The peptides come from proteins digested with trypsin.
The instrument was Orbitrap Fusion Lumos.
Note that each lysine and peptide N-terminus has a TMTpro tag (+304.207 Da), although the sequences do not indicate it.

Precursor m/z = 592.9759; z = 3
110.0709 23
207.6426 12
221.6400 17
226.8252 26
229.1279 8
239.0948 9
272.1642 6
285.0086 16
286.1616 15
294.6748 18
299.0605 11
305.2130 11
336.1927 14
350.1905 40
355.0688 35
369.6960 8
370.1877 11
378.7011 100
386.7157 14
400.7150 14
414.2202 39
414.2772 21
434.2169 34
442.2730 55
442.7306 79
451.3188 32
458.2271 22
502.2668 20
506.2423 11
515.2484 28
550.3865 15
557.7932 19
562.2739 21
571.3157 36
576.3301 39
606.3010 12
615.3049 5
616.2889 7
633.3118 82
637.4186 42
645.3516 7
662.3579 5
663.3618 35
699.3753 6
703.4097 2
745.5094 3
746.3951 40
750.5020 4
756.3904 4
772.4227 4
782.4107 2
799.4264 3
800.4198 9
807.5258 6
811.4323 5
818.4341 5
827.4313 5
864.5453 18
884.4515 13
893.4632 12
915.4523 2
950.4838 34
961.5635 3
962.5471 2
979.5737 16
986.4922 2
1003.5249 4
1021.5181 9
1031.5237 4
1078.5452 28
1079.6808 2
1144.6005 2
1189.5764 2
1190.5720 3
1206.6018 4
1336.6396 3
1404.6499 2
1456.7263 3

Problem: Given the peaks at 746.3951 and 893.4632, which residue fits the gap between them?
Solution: Between the peaks lies a gap of 147.0681, matching phenylalanine (F), for which the residue mass is 147.0684.

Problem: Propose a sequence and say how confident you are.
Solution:
1. HEQGAGFIAQGMAR (prob. 0.99)

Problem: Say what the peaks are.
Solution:
m/z 110.0709: H immonium
m/z 221.6400: b1^2
m/z 229.1279: y2-NH3
m/z 286.1616: b2^2
m/z 305.2130: intact tag
m/z 350.1905: b3^2
m/z 369.6960: b4-H2O^2
m/z 370.1877: b4-NH3^2
m/z 378.7011: b4^2
m/z 414.2202: b5^2
m/z 414.2772: a1
m/z 434.2169: y4
m/z 442.2730: b1
m/z 442.7306: b6^2
m/z 562.2739: y5
m/z 571.3157: b2
m/z 616.2889: y6-NH3
m/z 633.3118: y6
m/z 699.3753: b3
m/z 746.3951: y7
m/z 756.3904: b4
m/z 827.4313: b5
m/z 884.4515: b6
m/z 893.4632: y8
m/z 950.4838: y9
m/z 1003.5249: a7
m/z 1021.5181: y10
m/z 1031.5237: b7
m/z 1078.5452: y11
m/z 1144.6005: b8
m/z 1189.5764: y12-NH3
m/z 1190.5720: y12-NH3 isotope
m/z 1206.6018: y12

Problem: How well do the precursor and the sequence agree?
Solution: The m/z calculates to 592.9760, so the error is -0.2 ppm.

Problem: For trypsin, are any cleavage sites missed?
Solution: No site was missed.